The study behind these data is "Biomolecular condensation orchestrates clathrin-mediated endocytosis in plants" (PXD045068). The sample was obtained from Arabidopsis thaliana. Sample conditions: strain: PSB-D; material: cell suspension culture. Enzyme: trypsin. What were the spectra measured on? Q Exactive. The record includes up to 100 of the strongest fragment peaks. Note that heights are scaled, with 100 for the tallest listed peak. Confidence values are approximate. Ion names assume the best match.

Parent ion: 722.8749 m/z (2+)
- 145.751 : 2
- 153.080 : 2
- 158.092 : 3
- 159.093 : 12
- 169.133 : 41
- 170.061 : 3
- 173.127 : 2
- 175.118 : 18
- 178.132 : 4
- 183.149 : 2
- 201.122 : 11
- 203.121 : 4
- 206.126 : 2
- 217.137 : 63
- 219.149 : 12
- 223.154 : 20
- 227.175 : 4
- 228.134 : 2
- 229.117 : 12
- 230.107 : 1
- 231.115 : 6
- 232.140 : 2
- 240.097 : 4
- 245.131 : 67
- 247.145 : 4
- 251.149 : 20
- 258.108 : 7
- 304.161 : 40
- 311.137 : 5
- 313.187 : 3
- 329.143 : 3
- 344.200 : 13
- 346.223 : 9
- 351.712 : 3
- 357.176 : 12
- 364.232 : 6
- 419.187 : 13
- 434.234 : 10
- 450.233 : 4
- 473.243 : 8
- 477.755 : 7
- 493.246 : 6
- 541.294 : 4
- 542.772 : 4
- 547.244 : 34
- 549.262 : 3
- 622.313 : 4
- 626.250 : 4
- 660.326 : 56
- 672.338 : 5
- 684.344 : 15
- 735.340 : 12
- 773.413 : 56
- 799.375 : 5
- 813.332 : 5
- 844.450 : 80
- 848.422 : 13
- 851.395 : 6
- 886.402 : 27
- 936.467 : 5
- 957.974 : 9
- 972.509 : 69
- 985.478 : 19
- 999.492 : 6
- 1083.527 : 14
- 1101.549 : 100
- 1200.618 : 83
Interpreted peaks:
158.092: y(1)-NH3
175.118: y(1)
201.122: internal VE-CO
203.121: internal MV-CO
217.137: a(2)
227.175: internal LL
229.117: internal VE
231.115: internal MV
240.097: internal EQ-H2O
245.131: b(2)
258.108: internal EQ
304.161: y(2)
313.187: internal QAL
329.143: internal EQA
344.200: b(3)
357.176: internal VEQ
419.187: y(3)
473.243: b(4)
477.755: y(8)-H2O++
547.244: y(4)
660.326: y(5)
672.338: b(6)
773.413: y(6)
844.450: y(7)
972.509: y(8)
1101.549: y(9)
1200.618: y(10)
Rank 1: LMVEQALLQDER
How sure: 99%
Modifications: none; Precursor mass error: -2.7 ppm; Intensity explained: 70%; Cleavages seen: 10 of 11; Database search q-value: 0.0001; Precursor neutral mass: 1443.735 Da; Order not fixed by the main ion series: L1-M2